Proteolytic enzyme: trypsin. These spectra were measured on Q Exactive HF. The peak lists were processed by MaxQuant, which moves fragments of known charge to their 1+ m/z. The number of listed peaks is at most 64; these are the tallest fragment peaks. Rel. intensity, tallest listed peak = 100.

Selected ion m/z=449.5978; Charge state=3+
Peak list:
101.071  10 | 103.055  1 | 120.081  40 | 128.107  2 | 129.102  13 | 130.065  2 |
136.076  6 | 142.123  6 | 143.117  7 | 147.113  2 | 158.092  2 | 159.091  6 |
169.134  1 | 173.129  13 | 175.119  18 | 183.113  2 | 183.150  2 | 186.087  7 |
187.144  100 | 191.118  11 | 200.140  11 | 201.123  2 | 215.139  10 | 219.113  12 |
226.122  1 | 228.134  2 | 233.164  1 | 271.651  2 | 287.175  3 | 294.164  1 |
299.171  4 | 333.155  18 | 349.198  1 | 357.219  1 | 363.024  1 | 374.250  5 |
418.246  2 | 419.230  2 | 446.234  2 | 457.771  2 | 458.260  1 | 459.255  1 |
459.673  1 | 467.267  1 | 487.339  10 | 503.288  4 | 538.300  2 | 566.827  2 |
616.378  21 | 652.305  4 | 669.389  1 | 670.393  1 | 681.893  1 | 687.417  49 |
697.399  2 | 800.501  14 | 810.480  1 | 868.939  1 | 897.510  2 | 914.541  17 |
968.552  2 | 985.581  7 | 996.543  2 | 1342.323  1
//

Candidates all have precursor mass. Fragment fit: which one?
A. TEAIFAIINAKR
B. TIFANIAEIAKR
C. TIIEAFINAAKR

B fits best. A count of matched b and y ions gives 2 for A, 11 for B and 4 for C.

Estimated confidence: 0.99
Assignments: 120.081 -> imm(F), 158.092 -> y1-NH3, 175.119 -> y1, 186.087 -> internal-AN, 187.144 -> a2, 191.118 -> internal-FA-CO, 200.140 -> internal-AK, 215.139 -> b2, 219.113 -> internal-FA, 228.134 -> internal-NI, 299.171 -> internal-ANI, 333.155 -> internal-FAN, 374.250 -> y3, 457.771 -> y8++, 487.339 -> y4, 566.827 -> y10++, 616.378 -> y5, 670.393 -> y6-NH3, 687.417 -> y6, 800.501 -> y7, 897.510 -> y8-NH3, 914.541 -> y8, 968.552 -> y9-NH3, 985.581 -> y9